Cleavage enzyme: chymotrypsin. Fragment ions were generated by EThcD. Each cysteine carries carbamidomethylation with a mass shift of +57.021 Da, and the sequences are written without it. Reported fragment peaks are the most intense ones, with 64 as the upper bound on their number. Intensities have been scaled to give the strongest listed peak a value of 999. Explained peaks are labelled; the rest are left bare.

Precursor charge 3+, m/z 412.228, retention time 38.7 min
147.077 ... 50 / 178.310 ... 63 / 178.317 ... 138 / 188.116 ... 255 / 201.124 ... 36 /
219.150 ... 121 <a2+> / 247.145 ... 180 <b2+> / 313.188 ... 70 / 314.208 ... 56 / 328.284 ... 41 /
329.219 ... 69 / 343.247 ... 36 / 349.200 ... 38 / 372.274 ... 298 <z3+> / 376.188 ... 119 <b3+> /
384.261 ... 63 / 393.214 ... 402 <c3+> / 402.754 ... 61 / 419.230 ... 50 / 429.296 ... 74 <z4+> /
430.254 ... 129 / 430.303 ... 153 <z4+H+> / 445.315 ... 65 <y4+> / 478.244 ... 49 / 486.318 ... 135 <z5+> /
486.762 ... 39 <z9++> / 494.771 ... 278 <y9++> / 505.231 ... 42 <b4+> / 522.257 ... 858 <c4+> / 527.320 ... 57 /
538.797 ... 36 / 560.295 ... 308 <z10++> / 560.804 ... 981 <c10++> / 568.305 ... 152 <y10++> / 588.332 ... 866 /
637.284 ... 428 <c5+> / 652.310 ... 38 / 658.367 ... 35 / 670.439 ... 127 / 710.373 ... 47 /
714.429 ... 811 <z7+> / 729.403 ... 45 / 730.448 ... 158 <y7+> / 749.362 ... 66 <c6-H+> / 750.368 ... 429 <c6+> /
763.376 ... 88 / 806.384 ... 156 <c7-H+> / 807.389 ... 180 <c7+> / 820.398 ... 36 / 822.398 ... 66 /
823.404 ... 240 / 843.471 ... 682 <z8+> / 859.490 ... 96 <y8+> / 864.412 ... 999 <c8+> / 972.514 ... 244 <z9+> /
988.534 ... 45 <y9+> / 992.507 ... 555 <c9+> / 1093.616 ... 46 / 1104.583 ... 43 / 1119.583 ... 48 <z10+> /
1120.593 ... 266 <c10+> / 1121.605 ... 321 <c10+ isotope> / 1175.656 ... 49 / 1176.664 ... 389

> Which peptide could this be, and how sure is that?
1) VFEEDIGGKKL (99%)

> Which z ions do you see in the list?
z3, z4, z5, z7, z8, z9 and z10.

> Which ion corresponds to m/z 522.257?
m/z 522.257 is due to c4+, that is, the first 4 residues (VFEE), charge 1+.